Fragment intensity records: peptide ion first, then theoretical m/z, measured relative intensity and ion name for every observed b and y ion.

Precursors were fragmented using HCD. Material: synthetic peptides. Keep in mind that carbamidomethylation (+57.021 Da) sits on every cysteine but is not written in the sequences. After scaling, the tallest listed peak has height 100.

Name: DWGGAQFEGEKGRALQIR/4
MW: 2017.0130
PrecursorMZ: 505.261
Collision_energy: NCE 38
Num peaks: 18
175.119 22 y1
288.203 4 y2
302.114 12 b2
376.560 3 y10 3+
407.256 4 y7 2+
419.574 3 y11 3+
468.597 4 y12 3+
471.304 19 y8 2+
511.283 2 y13 3+
535.825 4 y9 2+
553.969 2 y15 3+
564.336 65 y10 2+
572.976 4 y16 3+
600.383 5 y5
628.857 61 y11 2+
702.391 100 y12 2+
766.421 23 y13 2+
801.939 4 y14 2+

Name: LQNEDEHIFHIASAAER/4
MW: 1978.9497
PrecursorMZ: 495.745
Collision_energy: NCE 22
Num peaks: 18
242.150 18 b2
359.198 2 y7 2+
417.891 2 y11 3+
446.236 4 y4
459.558 5 b11 3+
460.905 16 y12 3+
483.237 15 b12 3+
501.262 4 y9 2+
533.268 22 y5
542.262 2 y14 3+
557.804 4 y10 2+
580.276 100 y15 3+
600.262 5 b5
604.305 18 y6
622.962 24 y16 3+
632.291 24 b10 2+
717.389 2 y7
748.368 4 y13 2+

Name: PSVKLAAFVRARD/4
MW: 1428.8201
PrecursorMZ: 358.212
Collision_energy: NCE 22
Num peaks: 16
134.045 4 y1
185.092 7 b2
263.173 11 b5 2+
284.160 6 b3
298.692 4 b6 2+
302.503 2 y8 3+
340.198 10 y9 3+
382.214 12 y6 2+
382.896 12 y10 3+
412.255 9 b4
415.919 8 y11 3+
417.733 47 y7 2+
444.930 84 y12 3+
453.251 100 y8 2+
509.793 35 y9 2+
573.841 22 y10 2+

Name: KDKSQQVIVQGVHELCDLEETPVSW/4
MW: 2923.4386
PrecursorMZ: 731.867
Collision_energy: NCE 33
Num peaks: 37
205.097 63 y1
244.129 3 b2
292.129 100 y2
372.224 3 b3
391.198 2 y3
407.725 7 b7 2+
464.267 8 b8 2+
488.250 31 y4
513.801 4 b9 2+
526.286 2 b14 3+
577.830 3 b10 2+
587.315 3 b5
589.298 3 y5
606.341 1 b11 2+
617.324 1 b16 3+
655.667 32 b17 3+
655.875 1 b12 2+
693.362 2 b18 3+
715.373 5 b6
724.404 2 b13 2+
736.376 4 b19 3+
779.390 2 b20 3+
788.926 5 b14 2+
813.072 4 b21 3+
814.442 7 b7
845.468 11 b15 2+
878.446 4 b23 3+
925.483 6 b16 2+
927.526 5 b8
982.997 45 b17 2+
1026.594 4 b9
1039.539 25 b18 2+
1104.060 18 b19 2+
1105.544 7 y19 2+
1168.581 10 b20 2+
1169.573 8 y20 2+
1219.105 8 b21 2+

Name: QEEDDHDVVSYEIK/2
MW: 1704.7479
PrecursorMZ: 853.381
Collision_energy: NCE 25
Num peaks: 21
147.113 50 y1
260.197 100 y2
389.239 17 y3
545.282 33 y9 2+
639.335 100 y5
660.309 17 y11 2+
723.786 50 b12 2+
724.831 67 y12 2+
738.403 50 y6
754.264 17 b6
789.352 33 y13 2+
837.472 33 y7
952.499 50 y8
968.359 17 b8
1067.428 33 b9
1089.557 50 y9
1204.584 33 y10
1319.611 33 y11
1446.566 50 b12
1448.654 33 y12
1559.650 17 b13

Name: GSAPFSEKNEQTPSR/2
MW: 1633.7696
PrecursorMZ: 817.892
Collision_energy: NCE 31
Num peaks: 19
175.119 3 y1
313.151 3 b4
359.204 12 y3
460.251 5 y4
588.310 13 y5
661.820 5 y11 2+
676.294 2 b7
710.347 100 y12 2+
717.353 5 y6
745.865 22 y13 2+
789.381 4 y14 2+
831.396 17 y7
959.490 17 y8
1047.474 2 b10
1088.533 9 y9
1175.565 17 y10
1276.580 2 b12
1322.634 7 y11
1419.686 9 y12

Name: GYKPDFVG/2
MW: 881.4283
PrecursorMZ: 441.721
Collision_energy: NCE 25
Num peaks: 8
175.108 7 y2
221.092 2 b2
354.671 2 b6 2+
534.256 2 y5
561.267 9 b5
662.351 9 y6
708.335 100 b6
807.404 3 b7

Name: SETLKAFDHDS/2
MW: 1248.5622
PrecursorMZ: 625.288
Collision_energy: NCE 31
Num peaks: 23
106.050 5 y1
217.082 62 b2
221.077 7 y2
318.130 67 b3
358.136 34 y3
410.185 10 y7 2+
431.214 9 b4
466.727 9 y8 2+
473.163 15 y4
515.254 28 b9 2+
517.251 38 y9 2+
559.309 4 b5
572.767 100 b10 2+
581.772 25 y10 2+
620.231 21 y5
630.346 16 b6
691.268 57 y6
777.414 7 b7
819.363 56 y7
892.441 39 b8
932.447 22 y8
1029.500 6 b9
1033.495 25 y9

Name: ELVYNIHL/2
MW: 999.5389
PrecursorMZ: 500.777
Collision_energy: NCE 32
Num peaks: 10
132.102 7 y1
243.134 31 b2
269.161 100 y2
330.179 4 y5 2+
379.713 3 y6 2+
382.245 19 y3
436.255 7 y7 2+
496.288 36 y4
659.351 91 y5
758.420 44 y6